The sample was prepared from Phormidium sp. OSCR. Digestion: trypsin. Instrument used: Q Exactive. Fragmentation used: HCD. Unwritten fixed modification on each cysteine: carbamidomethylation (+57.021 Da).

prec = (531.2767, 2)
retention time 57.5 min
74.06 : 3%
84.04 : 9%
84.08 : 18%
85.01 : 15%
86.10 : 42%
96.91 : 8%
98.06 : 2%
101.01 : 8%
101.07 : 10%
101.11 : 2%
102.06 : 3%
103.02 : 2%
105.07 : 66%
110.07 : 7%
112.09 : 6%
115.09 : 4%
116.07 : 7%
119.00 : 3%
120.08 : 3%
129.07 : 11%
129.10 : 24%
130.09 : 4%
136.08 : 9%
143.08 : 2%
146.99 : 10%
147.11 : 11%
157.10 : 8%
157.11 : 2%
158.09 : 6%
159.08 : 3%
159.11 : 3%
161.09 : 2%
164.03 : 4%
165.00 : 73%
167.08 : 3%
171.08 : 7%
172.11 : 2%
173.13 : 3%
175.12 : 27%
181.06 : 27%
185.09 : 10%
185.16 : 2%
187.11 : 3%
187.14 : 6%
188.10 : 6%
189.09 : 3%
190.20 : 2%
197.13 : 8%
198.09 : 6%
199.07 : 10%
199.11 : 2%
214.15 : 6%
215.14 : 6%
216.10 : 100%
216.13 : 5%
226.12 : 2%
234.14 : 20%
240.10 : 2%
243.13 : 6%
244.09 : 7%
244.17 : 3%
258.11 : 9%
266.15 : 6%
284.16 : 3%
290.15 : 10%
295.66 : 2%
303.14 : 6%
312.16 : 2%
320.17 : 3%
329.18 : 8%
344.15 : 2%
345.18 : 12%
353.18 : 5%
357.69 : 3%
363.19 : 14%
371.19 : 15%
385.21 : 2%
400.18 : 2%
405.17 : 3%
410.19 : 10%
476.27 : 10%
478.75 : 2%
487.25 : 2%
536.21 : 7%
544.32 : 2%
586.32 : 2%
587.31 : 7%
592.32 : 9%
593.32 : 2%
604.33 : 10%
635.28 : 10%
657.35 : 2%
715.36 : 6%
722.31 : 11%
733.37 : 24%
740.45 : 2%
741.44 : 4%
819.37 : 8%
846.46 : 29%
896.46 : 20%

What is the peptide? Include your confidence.
SQIEQIESK 0.99

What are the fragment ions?
84.04: imm(E-H2O); 84.08: imm(K-NH3); 86.10: imm(L/I); 101.07: imm(Q); 101.11: imm(K); 102.06: imm(E); 129.10: y(1)-H2O; 130.09: y(1)-NH3; 147.11: y(1); 188.10: a(2); 198.09: b(2)-H2O; 199.07: b(2)-NH3; 216.10: b(2); 216.13: y(2)-H2O; 234.14: y(2); 312.16: b(3)-NH3; 329.18: b(3); 345.18: y(3)-H2O; 353.18: QIE-H2O internal; 363.19: y(3); 371.19: QIE internal; 476.27: y(4); 478.75: y(8)-H2O^2; 586.32: y(5)-H2O; 587.31: y(5)-NH3; 604.33: y(5); 715.36: y(6)-H2O; 733.37: y(6); 846.46: y(7)

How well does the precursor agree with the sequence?
The mass error is -1.1 ppm, as the calculated m/z is 531.2773.

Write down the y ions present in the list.
y1, y2, y3, y4, y5, y6 and y7.

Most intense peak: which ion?
For m/z 216.10, the assignment is b(2): the first 2 residues (SQ), charge 1+.